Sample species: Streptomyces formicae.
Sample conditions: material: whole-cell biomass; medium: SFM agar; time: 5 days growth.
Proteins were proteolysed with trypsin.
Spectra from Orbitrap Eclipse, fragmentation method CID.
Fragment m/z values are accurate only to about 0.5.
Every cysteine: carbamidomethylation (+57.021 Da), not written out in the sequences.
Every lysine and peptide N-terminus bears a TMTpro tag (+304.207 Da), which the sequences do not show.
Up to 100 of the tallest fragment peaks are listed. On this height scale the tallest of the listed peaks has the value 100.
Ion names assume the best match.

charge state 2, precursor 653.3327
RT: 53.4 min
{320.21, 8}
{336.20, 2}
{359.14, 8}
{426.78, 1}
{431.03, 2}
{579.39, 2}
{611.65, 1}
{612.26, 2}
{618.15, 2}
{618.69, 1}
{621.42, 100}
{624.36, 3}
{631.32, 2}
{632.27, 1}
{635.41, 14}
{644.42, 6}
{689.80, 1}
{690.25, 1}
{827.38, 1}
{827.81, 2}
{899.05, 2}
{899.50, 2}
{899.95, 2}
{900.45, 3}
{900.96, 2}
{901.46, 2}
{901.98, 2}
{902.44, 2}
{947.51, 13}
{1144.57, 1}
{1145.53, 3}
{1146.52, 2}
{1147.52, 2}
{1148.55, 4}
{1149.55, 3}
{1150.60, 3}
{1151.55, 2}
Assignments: {"900.45": "y7", "612.26": "a3", "644.42": "prec-H2O++"}
Peptide: TYAM(ox)TGWR (60%) / another sequence or form (40%)